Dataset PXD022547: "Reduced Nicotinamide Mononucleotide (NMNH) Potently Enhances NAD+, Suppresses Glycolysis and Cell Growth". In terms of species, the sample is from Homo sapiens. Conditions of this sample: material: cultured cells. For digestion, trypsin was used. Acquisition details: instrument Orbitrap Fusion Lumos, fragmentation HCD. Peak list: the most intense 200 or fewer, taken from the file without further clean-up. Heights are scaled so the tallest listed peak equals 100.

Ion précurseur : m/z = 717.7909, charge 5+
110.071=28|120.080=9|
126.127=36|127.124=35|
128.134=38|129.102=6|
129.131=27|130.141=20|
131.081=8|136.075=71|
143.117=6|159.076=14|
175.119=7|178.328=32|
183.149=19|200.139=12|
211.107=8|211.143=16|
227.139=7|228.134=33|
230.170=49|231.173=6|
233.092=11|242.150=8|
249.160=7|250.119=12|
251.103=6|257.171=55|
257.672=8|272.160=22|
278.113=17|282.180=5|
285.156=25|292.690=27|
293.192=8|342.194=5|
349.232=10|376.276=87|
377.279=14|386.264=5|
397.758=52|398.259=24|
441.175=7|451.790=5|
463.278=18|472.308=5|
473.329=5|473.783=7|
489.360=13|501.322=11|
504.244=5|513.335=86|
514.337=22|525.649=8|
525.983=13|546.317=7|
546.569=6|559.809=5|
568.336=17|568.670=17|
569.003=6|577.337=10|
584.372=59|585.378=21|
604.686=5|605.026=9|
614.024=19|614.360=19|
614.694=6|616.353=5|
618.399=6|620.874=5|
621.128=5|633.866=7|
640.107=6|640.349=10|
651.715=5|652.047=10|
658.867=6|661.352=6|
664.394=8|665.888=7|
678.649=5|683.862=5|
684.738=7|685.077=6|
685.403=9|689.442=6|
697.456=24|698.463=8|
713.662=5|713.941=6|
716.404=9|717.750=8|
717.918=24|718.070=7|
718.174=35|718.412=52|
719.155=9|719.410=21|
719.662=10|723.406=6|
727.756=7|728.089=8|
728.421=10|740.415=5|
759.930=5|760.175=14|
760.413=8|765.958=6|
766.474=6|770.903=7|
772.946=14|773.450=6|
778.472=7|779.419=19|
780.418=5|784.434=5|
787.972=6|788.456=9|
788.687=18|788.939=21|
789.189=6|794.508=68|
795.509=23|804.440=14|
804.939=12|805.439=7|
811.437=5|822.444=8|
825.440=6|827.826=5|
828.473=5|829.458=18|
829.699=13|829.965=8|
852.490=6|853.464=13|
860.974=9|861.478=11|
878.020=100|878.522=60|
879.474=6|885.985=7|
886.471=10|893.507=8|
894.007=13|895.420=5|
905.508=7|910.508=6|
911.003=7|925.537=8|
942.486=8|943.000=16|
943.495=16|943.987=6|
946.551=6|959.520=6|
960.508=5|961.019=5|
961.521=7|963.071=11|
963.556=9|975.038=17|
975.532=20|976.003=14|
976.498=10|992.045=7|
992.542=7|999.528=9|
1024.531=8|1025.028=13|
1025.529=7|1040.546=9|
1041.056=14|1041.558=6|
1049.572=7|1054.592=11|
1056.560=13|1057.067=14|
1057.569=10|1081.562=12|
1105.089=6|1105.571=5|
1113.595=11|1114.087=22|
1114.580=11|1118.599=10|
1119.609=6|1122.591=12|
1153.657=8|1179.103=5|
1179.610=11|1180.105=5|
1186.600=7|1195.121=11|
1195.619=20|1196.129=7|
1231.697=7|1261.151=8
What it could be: {"TGLYNYYDDEK(tmt)EK(tmt)LQIVEMPLAHK(tmt)": "high"}
Modified residues: a TMT 6/10/11-plex tag on K11, a TMT 6/10/11-plex tag on K13 and a TMT 6/10/11-plex tag on K24; Chemical formula: C155[13C]12H261N34[15N]3O47S; Calculated mass: 3583.9205 Da; Intensity explained: 36%; Source protein: Serpin H1 (SERPINH1, P50454); Stretches of unproven order: T1-G2, Y4-I16
Peak assignments: 110.071 -> immonium H, 126.127 -> reporter ion, 127.124 -> reporter ion, 128.134 -> reporter ion, 129.131 -> reporter ion, 130.141 -> reporter ion, 136.075 -> immonium Y, 159.076 -> b2, 230.170 -> intact tag, 231.173 -> intact tag 13C, 257.171 -> y2++, 257.672 -> y2++ 13C, 272.160 -> b3, 282.180 -> int. PLA, 292.690 -> y3++, 293.192 -> y3++ 13C, 349.232 -> y4++, 376.276 -> y1, 377.279 -> y1 13C, 397.758 -> y5++, 398.259 -> y5++ 13C, 441.175 -> int. YNY, 463.278 -> y6++, 513.335 -> y2, 514.337 -> y2 13C, 577.337 -> y8++, 584.372 -> y3, 585.378 -> y3 13C, 616.353 -> int. EK(tmt)E, 697.456 -> y4, 698.463 -> y4 13C, 794.508 -> y5, 795.509 -> y5 13C, 811.437 -> b16+++, 1054.592 -> y7, 1153.657 -> y8